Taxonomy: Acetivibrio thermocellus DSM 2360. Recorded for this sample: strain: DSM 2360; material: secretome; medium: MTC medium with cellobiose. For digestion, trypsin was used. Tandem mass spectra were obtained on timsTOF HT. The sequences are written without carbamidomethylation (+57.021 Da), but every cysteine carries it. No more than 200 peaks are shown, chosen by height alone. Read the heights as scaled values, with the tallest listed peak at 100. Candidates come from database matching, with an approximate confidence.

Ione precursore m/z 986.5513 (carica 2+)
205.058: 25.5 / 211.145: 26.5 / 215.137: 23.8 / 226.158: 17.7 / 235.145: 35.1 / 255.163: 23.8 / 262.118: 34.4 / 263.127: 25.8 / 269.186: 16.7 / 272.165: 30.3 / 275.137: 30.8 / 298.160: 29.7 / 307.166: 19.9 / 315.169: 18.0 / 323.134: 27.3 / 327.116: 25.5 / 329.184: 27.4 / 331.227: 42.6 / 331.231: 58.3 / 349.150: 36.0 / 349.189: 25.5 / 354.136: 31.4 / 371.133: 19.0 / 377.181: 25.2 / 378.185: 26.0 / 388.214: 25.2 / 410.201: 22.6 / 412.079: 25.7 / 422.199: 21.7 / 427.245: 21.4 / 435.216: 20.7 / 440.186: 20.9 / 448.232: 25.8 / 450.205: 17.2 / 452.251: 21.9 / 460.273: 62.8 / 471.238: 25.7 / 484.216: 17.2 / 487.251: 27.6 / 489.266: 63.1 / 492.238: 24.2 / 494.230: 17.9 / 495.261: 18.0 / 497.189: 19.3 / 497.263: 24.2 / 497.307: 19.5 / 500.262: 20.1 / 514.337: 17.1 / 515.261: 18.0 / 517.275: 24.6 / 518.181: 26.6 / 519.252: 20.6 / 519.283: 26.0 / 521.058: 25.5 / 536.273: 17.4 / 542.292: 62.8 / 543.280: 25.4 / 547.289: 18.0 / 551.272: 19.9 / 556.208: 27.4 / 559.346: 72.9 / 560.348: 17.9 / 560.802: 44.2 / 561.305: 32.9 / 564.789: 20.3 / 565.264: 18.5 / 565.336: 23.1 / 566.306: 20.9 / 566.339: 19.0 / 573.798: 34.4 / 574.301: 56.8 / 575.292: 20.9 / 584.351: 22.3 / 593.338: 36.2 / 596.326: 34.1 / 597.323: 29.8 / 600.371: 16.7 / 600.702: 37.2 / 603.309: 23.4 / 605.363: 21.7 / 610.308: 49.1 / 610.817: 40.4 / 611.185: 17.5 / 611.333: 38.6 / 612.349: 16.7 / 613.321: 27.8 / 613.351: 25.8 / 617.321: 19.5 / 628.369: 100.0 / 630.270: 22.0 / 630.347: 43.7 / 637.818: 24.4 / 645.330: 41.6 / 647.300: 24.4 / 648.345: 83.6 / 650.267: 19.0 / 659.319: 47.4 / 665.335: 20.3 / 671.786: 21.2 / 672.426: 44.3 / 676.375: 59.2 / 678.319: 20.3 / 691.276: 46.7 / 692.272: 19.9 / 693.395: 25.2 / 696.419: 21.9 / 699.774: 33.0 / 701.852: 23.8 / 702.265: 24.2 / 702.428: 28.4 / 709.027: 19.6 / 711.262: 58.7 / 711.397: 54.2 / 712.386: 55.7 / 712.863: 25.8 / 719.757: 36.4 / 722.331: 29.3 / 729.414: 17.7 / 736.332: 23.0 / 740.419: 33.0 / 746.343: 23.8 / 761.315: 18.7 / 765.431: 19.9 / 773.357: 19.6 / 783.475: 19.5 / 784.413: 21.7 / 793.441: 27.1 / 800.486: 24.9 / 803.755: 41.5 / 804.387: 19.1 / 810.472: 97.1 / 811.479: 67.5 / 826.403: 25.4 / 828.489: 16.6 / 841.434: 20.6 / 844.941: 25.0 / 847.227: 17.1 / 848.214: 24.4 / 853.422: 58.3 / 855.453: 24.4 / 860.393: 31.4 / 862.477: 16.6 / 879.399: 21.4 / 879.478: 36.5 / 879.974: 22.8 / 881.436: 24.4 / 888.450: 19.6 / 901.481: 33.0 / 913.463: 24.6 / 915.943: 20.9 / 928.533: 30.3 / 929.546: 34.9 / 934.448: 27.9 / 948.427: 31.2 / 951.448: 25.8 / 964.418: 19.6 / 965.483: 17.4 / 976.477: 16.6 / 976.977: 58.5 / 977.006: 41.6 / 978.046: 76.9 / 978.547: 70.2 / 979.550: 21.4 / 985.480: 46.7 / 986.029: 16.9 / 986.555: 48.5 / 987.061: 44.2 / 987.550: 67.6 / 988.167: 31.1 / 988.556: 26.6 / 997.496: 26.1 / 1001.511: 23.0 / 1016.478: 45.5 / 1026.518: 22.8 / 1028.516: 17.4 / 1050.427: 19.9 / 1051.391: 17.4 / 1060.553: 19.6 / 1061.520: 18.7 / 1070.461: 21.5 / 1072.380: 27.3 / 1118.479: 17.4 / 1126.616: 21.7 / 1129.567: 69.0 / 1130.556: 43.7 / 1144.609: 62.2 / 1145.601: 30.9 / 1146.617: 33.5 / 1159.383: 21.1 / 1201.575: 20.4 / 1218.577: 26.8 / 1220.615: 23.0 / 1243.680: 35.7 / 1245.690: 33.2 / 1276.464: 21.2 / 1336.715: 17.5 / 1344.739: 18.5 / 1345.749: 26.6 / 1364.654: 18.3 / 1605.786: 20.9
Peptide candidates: {"TLVSNLTVSEQQLVEIAK": 0.99}
Mods: none | Monoisotopic mass: 1971.0888 Da | Matched intensity: 20% | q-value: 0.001 | Observed mass: 1971.088 Da | Order not fixed by the main ion series: T1-L2, V3-L6, S9-E10, I16-K18
Fragment assignments: 331.231 (y3), 460.273 (y4), 559.346 (y5), 672.426 (y6), 800.486 (y7), 928.533 (y8), 1144.609 (y10), 1243.680 (y11), 1344.739 (y12), 879.478 (y16²⁺), 215.137 (b2), 628.369 (b6), 729.414 (b7), 828.489 (b8), 1126.616 (y10-H2O), 613.351 (y11-H2O²⁺), 497.263 (b5-H2O), 611.333 (b6-NH3), 711.397 (b7-H2O), 712.386 (b7-NH3), 810.472 (b8-H2O), 600.371 (a6), 978.046 (precursor-NH3²⁺), 560.348 (y5+i), 811.479 (b8-H2O+i), 879.974 (y16²⁺+i), 978.547 (precursor-NH3²⁺+i), 1345.749 (y12+i)